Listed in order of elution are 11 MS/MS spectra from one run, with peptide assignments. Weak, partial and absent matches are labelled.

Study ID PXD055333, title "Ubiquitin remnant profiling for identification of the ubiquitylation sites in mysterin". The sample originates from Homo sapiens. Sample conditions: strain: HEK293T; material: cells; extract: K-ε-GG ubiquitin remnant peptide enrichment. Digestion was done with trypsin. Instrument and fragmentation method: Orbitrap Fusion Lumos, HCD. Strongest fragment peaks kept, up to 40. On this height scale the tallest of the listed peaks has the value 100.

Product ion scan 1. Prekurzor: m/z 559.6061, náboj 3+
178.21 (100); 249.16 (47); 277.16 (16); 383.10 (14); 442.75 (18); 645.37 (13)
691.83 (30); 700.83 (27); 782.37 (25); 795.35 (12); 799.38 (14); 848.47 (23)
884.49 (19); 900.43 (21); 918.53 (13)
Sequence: LYEEK[+114.0429]TGNAWHSK
Chance of being right: 0.90
Chemical formula: C74H109N21O24
Species: Homo sapiens
Interpreted peaks: 249.16 -> a2+; 277.16 -> b2+; 691.83 -> y11-H2O++; 700.83 -> y11++; 782.37 -> y12++; 799.38 -> y7+; 900.43 -> y8+

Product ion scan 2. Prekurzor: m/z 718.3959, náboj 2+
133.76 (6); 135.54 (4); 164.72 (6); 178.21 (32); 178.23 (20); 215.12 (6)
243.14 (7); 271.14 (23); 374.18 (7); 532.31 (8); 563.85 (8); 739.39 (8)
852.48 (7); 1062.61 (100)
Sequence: MK[+114.0429]PILLQGHER
Chance of being right: 0.90
Chemical formula: C62H106N20O17S
Species: Homo sapiens
Interpreted peaks: 374.18 -> b2+; 739.39 -> y6+; 852.48 -> y7+; 1062.61 -> y9+

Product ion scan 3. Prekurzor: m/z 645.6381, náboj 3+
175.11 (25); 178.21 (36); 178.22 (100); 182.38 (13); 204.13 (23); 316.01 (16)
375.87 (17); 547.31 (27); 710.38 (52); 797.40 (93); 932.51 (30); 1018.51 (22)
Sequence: TTK[+114.0429]SPSDSGYSYETIGK
Chance of being right: 0.90
Chemical formula: C82H127N21O33
Species: Homo sapiens
Interpreted peaks: 175.11 -> a2+; 204.13 -> y2+; 547.31 -> y5+; 710.38 -> y6+; 797.40 -> y7+

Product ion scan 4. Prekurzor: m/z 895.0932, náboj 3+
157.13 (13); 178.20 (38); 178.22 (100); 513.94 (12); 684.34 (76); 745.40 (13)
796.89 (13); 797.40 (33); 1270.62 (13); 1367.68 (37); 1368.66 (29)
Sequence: ALASGTEASSTDPGAPGGPGGAEGPMAK[+114.0429]K
Chance of being right: 0.55
Other contenders: ALASGTEASSTDPGAPGGPGGAEGPMAKK[+114.0429] - 0.05
Too few site-determining ions to place the modification firmly.
Interpreted peaks for the leading candidate: 157.13 -> a2+; 684.34 -> y14++; 745.40 -> y6+; 1270.62 -> y13+; 1367.68 -> y14+

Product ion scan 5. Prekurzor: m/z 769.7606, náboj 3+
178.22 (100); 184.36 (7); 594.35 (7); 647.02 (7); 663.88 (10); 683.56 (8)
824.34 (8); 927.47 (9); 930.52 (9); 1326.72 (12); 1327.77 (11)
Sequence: GSLGQGTAPVLPGK[+114.0429]TGPTVTQVK
Chance of being right: 0.55
Interpreted peaks: 663.88 -> y12++; 930.52 -> y9+; 1326.72 -> y12+

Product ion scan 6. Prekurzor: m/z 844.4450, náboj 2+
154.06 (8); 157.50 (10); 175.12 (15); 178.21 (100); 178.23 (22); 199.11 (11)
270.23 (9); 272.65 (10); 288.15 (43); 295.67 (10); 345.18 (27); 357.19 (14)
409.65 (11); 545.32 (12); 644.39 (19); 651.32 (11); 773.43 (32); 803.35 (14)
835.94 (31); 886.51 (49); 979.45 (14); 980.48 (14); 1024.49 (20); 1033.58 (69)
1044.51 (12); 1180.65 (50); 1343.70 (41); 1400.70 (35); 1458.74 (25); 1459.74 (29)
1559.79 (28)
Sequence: KTDYFFLEVQK[+114.0429]R
Chance of being right: 0.99
Chemical formula: C78H118N20O22
Species: Homo sapiens
Interpreted peaks: 175.12 -> y1+; 345.18 -> b3+; 545.32 -> y3+; 644.39 -> y4+; 773.43 -> y5+; 886.51 -> y6+; 1033.58 -> y7+; 1044.51 -> b8+; 1180.65 -> y8+; 1343.70 -> y9+; 1458.74 -> y10+; 1459.74 -> y10+ iso1; 1559.79 -> y11+

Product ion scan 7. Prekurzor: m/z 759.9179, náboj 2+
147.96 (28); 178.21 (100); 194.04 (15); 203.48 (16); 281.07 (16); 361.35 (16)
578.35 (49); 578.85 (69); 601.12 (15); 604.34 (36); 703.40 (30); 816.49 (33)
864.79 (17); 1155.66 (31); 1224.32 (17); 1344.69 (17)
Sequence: EFSPK[+114.0429]LVGLTGTR
Chance of being right: 0.90
Chemical formula: C67H111N19O21
Species: Homo sapiens
Interpreted peaks: 578.35 -> y10++; 578.85 -> y10++ iso1; 604.34 -> y6+; 703.40 -> y7+; 816.49 -> y8+; 1155.66 -> y10+

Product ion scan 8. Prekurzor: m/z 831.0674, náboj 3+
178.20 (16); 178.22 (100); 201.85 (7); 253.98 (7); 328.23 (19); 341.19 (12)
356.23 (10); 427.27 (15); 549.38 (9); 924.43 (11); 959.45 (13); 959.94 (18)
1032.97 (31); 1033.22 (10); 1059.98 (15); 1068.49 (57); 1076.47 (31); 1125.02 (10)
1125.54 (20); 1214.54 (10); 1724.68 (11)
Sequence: K[+114.0429]LAFAYLEDLHSEFDEQHGK
Chance of being right: 0.90
Chemical formula: C112H163N29O36
Species: Homo sapiens
Interpreted peaks: 328.23 -> a2+; 341.19 -> y3+; 356.23 -> b2+; 427.27 -> b3+; 959.45 -> y16++; 1032.97 -> y17++; 1059.98 -> y18-NH3++; 1068.49 -> y18++; 1076.47 -> y9+; 1125.02 -> y19++

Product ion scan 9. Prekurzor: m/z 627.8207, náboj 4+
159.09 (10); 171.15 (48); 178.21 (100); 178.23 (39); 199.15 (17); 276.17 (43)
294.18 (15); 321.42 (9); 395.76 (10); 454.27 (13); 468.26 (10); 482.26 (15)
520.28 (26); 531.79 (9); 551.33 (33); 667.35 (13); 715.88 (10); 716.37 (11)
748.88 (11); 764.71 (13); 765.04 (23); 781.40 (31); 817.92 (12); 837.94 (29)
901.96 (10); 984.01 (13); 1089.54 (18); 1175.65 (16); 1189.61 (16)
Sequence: VVQDTYQIMK[+114.0429]VEGHVFPEFK
Chance of being right: 0.90
Chemical formula: C115H174N28O33S
Species: Homo sapiens
Interpreted peaks: 171.15 -> a2+; 199.15 -> b2+; 294.18 -> y2+; 520.28 -> y4+; 667.35 -> y5+; 715.88 -> y11++; 781.40 -> y12++; 837.94 -> y13++; 901.96 -> y14++; 1089.54 -> y9+

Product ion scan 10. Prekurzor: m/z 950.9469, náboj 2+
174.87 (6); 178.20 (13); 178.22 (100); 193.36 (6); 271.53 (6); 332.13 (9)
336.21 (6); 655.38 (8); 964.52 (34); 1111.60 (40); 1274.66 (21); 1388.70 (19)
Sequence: DFSYNYFGFK[+114.0429]TLER
Chance of being right: 0.90
Chemical formula: C89H121N21O26
Species: Homo sapiens
Interpreted peaks: 332.13 -> b3-H2O+; 964.52 -> y7+; 1111.60 -> y8+; 1274.66 -> y9+; 1388.70 -> y10+

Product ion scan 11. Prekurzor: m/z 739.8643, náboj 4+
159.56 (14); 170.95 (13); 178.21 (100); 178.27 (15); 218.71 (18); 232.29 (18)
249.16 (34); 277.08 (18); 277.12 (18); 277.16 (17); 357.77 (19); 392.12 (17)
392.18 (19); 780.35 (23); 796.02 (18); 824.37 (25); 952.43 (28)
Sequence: YIDPSGFVK[+114.0429]ALGLDTGQQQDAQEFSK
Chance of being right: 0.60
Interpreted peaks: 249.16 -> a2+; 277.16 -> b2+; 392.18 -> b3+; 780.35 -> b7+; 824.37 -> y7+; 952.43 -> y8+